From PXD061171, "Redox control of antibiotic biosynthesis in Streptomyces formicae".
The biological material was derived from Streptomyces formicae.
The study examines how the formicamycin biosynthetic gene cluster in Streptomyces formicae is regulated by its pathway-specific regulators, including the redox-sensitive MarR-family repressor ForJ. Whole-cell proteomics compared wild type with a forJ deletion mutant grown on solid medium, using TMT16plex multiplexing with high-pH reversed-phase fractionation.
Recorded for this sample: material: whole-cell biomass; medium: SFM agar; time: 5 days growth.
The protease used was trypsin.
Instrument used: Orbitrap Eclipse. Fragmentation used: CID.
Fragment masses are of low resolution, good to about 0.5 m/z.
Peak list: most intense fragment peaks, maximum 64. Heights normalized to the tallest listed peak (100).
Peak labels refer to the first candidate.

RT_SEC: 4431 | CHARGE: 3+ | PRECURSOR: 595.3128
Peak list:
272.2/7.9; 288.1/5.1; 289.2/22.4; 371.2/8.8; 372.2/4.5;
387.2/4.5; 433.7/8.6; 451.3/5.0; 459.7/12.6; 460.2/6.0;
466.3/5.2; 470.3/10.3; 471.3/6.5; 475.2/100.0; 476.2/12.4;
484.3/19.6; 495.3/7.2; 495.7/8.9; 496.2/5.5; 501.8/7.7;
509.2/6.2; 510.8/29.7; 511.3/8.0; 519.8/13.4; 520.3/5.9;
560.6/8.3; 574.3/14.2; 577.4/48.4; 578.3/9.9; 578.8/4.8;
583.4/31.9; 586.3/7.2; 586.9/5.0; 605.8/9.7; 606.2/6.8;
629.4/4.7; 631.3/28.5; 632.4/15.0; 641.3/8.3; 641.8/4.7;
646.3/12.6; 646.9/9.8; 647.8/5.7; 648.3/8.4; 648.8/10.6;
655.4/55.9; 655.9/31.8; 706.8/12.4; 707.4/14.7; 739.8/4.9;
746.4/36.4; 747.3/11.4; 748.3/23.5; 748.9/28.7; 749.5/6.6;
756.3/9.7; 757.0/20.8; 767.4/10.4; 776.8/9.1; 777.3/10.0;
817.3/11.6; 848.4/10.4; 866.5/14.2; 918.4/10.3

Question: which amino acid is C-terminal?
Arginine, i.e. R.

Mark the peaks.
m/z 289.2: y3
m/z 475.2: y4
m/z 574.3: y5
m/z 631.3: y6
m/z 746.4: y7
m/z 817.3: y8
m/z 918.4: y9
m/z 459.7: y9^2
m/z 509.2: y10^2
m/z 767.4: b6
m/z 866.5: b7
m/z 433.7: b7^2
m/z 484.3: b8^2
m/z 519.8: b9^2
m/z 577.4: b10^2
m/z 605.8: b11^2
m/z 655.4: b12^2
m/z 748.9: b13^2
m/z 272.2: y3-NH3
m/z 848.4: b7-H2O
m/z 510.8: b9-H2O^2
m/z 288.1: a2
m/z 476.2: y4 M+1
m/z 632.4: y6 M+1
m/z 747.3: y7 M+1

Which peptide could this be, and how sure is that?
EWRPVVVTADGVWGGR, firm, 99%

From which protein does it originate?
Probable subtilase-type protease inhibitor (sti, A0A291Q0S2), residues 105 to 120.

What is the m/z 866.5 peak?
Ion b7 is the peak at m/z 866.5: the first 7 residues (EWRPVVV), charge 1+.

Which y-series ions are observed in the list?
y3, y4, y5, y6, y7, y8, y9 and y10.

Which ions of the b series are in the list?
b6, b7, b8, b9, b10, b11, b12 and b13.